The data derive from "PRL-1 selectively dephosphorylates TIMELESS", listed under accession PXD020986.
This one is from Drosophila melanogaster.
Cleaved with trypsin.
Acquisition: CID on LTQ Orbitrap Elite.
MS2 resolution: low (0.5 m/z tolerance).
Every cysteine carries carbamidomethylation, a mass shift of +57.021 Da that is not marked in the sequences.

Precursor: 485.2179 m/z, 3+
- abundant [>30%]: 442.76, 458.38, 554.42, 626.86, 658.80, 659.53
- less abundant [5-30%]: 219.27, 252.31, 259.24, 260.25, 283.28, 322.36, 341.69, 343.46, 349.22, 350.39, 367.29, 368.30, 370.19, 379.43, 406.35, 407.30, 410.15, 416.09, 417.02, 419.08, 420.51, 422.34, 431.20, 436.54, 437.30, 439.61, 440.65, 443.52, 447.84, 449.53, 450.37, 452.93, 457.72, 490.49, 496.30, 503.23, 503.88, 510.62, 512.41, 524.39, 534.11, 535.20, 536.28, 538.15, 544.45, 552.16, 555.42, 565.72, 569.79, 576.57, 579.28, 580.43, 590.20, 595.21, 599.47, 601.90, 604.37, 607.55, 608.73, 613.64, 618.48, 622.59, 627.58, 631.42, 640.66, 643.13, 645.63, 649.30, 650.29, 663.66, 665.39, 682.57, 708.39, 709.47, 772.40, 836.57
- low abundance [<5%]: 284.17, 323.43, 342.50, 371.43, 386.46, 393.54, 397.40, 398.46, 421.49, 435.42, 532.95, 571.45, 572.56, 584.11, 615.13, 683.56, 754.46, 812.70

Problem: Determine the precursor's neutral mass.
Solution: Multiplying (m/z − 1.00728) by 3 gives a neutral mass of 1452.632 Da.

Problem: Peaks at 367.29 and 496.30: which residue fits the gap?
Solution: The gap is 129.01, which matches glutamate (E), residue mass 129.04.

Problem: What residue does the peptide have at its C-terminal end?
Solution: Lysine (K).

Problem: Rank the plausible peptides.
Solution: HNDEM[Oxidation]EKFM[Oxidation]LK (confidence 99%)

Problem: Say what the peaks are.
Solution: 252.31 = b2 | 260.25 = y2 | 322.36 = b5 2+ | 349.22 = b3-H2O | 367.29 = b3 | 368.30 = b3 13C | 406.35 = y6 2+ | 407.30 = y3 | 496.30 = b4 | 524.39 = b8 2+ | 544.45 = y8 2+ | 554.42 = y4 | 555.42 = y4 13C | 601.90 = y9 2+ | 658.80 = y10 2+ | 682.57 = y5 | 683.56 = y5 13C | 772.40 = b6

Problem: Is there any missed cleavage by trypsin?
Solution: missed=1; after K7.

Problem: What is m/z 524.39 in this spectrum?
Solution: The identity of the m/z 524.39 peak is b8 2+: the first 8 residues (HNDEMEKF), charge 2+.